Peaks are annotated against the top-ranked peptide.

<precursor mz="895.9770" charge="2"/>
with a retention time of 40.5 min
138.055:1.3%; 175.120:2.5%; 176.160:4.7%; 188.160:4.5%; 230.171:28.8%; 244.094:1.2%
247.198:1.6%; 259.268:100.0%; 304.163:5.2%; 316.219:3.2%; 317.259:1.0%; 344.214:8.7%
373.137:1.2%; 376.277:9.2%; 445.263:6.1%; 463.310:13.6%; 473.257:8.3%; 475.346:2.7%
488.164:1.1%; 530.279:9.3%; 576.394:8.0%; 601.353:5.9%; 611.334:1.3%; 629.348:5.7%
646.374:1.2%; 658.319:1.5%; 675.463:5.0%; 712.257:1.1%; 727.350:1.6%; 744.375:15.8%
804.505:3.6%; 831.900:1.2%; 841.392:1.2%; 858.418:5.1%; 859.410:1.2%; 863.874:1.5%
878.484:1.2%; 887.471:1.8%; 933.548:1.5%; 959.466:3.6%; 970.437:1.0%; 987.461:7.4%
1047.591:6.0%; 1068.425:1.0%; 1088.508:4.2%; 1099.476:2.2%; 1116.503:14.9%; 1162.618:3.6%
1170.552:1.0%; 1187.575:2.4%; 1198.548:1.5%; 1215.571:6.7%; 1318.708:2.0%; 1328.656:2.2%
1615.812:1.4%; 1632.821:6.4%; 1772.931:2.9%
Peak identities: {"tag ion": 230.171, "internal-NE": 244.094, "a1": 316.219, "b1": 344.214, "internal-NEE": 373.137, "y1": 376.277, "a2": 445.263, "y2": 463.310, "b2": 473.257, "internal-DNEE": 488.164, "b3": 530.279, "y3": 576.394, "a4": 601.353, "b4-H2O": 611.334, "b4": 629.348, "y4": 675.463, "b5-NH3": 727.350, "b5": 744.375, "y5": 804.505, "b6-NH3": 841.392, "b6": 858.418, "precursor-NH3^2": 887.471, "y6": 933.548, "a7": 959.466, "b7-NH3": 970.437, "b7": 987.461, "y7": 1047.591, "a8": 1088.508, "b8-NH3": 1099.476, "b8": 1116.503, "y8": 1162.618, "a9": 1187.575, "b9-NH3": 1198.548, "b9": 1215.571, "y10": 1318.708, "b10": 1328.656}
Call: [TMT6plex]-NEGVDNEEVISK[TMT6plex] [high]
Calculated monoisotopic mass: 1789.9464 Da
Bond coverage: 11 of 11
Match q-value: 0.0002

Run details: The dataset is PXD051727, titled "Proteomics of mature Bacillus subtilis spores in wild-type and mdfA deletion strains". Sample from Bacillus subtilis PY79. Experimental condition: strain: PY79; material: mature spores; extract: high pH reversed-phase peptide fraction; fraction: 1. The peptides result from digestion with trypsin. Instrument used: Orbitrap Fusion.